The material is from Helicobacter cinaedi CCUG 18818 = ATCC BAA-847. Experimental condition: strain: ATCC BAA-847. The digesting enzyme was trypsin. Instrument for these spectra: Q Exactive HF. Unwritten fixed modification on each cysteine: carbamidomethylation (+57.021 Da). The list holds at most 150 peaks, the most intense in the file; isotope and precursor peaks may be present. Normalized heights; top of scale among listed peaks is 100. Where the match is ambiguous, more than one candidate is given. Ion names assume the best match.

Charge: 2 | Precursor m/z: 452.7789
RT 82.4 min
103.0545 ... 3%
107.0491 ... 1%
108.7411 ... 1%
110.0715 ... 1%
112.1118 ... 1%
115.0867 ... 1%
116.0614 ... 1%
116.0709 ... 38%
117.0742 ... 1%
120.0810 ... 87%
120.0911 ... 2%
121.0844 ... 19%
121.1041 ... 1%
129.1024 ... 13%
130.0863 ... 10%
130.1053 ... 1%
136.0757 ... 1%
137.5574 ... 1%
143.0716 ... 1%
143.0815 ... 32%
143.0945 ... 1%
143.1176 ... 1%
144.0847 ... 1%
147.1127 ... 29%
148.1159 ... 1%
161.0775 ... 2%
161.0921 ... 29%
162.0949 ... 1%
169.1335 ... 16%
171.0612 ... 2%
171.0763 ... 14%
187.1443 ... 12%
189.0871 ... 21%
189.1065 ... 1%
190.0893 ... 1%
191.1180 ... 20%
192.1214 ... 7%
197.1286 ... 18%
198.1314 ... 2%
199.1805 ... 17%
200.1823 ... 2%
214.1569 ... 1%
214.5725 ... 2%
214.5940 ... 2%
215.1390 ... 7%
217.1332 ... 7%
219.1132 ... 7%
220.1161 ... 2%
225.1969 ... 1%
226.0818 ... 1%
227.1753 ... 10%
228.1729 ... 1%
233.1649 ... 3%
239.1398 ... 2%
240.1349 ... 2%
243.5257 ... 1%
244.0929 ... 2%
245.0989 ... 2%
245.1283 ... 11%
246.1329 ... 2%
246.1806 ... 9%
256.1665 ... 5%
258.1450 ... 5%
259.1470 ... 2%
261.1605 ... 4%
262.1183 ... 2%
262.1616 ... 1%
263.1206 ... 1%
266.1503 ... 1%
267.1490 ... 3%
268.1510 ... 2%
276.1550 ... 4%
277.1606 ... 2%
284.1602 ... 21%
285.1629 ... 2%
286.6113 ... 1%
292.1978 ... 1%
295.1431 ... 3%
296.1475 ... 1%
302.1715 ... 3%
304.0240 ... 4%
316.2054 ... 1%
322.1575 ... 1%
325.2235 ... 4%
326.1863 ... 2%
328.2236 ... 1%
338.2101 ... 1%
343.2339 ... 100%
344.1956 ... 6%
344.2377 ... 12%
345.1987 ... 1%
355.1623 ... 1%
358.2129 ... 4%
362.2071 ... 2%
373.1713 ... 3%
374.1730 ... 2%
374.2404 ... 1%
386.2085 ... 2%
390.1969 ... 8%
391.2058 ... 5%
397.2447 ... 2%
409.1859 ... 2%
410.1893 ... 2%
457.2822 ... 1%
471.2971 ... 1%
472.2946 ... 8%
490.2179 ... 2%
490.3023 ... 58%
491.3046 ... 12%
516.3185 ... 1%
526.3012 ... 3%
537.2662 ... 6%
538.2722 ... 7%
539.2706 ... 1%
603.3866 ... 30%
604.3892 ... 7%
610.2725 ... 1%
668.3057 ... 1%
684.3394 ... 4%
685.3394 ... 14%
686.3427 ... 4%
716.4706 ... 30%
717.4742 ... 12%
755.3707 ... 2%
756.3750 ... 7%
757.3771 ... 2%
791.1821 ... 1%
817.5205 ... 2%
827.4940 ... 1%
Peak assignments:
- 120.0810: F immonium
- 121.0844: F immonium+i
- 129.1024: y1-H2O
- 130.0863: y1-NH3
- 130.1053: y1-H2O+i
- 147.1127: y1
- 148.1159: y1+i
- 161.0921: a2
- 162.0949: a2+i
- 169.1335: PV-CO internal
- 171.0763: b2-H2O
- 187.1443: TL-CO internal
- 189.0871: b2
- 190.0893: b2+i
- 197.1286: PV internal
- 198.1314: PV internal+i
- 199.1805: LI-CO internal
- 200.1823: LI-CO internal+i
- 215.1390: TL internal
- 217.1332: FP-CO internal
- 227.1753: LI internal
- 228.1729: y2-H2O
- 233.1649: IF-CO internal
- 245.1283: FP internal
- 246.1329: FP internal+i
- 246.1806: y2
- 261.1605: IF internal
- 262.1616: IF internal+i
- 284.1602: b3-H2O
- 285.1629: b3-H2O+i
- 302.1715: b3
- 325.2235: y3-H2O
- 328.2236: TLI internal
- 343.2339: y3
- 344.1956: FPV internal
- 344.2377: y3+i
- 345.1987: FPV internal+i
- 358.2129: IFP internal
- 397.2447: b4-H2O
- 457.2822: IFPV internal
- 471.2971: LIFP internal
- 472.2946: y4-H2O
- 490.3023: y4
- 491.3046: y4+i
- 603.3866: y5
- 604.3892: y5+i
- 716.4706: y6
- 717.4742: y6+i
- 817.5205: y7
Suggested sequence: STLIFPVK (99%)
Modifications: none
Theoretical neutral mass: 903.5430 Da
Precursor error: +0.3 ppm
Share of listed intensity explained: 71%
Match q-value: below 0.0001
From protein: Large ribosomal subunit protein bL25 (rplY, A0AAI8MLH2)
Location: 53-60
Order not shown by the fragments: none
Likely co-fragmented peptide: FAFFNEK [z=2] - b2 219.1132, y2 276.1550, y3 390.1969, y4 537.2662, y5 684.3394, y6 755.3707